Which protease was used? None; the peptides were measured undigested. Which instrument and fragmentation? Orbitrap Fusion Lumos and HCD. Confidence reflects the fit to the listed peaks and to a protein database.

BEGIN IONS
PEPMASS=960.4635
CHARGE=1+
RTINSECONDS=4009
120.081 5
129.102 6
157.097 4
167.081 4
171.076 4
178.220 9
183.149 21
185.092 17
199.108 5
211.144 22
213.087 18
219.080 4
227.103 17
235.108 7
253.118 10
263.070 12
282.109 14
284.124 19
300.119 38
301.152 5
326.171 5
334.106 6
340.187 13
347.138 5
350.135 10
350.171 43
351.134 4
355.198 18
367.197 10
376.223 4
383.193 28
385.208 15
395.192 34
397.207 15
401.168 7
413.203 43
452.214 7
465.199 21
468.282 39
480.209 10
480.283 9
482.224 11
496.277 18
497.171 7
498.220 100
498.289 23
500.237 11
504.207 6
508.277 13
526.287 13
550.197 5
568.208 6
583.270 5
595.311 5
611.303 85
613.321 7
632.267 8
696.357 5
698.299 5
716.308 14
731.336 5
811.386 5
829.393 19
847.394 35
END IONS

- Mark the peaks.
  y(2) = 253.118, y(3) = 350.171, y(4) = 465.199, b(2) = 211.144, b(3) = 340.187, b(4) = 397.207, b(5) = 496.277, b(6) = 611.303, y(2)-H2O = 235.108, a(2) = 183.149, a(5) = 468.282, internal DPS-H2O = 282.109, internal PEG = 284.124, internal DPS = 300.119, internal PEGV = 383.193, internal EGVD = 401.168, internal PEGVD = 498.220, immonium F = 120.081

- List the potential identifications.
  LPEGVDPSF, 0.99

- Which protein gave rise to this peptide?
  E3 ubiquitin-protein ligase HUWE1 (HUWE1, Q7Z6Z7), residues 2964 to 2972.

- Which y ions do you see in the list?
  y2, y3 and y4.